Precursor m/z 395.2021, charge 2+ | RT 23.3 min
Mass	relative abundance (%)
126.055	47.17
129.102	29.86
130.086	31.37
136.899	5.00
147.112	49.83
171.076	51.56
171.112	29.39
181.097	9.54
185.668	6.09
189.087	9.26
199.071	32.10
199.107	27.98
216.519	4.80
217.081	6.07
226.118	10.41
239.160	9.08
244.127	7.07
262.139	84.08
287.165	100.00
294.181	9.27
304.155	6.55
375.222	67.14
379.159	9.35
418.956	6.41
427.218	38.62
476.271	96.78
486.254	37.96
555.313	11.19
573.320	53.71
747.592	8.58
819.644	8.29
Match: ESPTLDK
Confidence: high
Competing matches: n/a
Modified residues: none; Chemical formula: C33H56N8O14; Calculated monoisotopic mass: 788.3916 Da; Explained intensity: 76%; Bonds covered: 5 of 6; Protein match: Guanine nucleotide exchange factor for Rab-3A (RAB3IL1, Q8TBN0); Position in protein: 233-239; Neutral mass: 788.390 Da; Stretches of unproven order: E1-S2
Ions assigned: 129.102 y1-H2O | 130.086 y1-NH3 | 147.112 y1 | 171.112 int PT-CO | 181.097 int PT-H2O | 189.087 a2 | 199.071 b2-H2O | 199.107 int PT | 217.081 b2 | 244.127 y2-H2O | 262.139 y2 | 287.165 y5²⁺ | 375.222 y3 | 427.218 int PTLD | 476.271 y4 | 555.313 y5-H2O | 573.320 y5

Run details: Biological source: Homo sapiens. Digested with trypsin. Ions fragmented via HCD.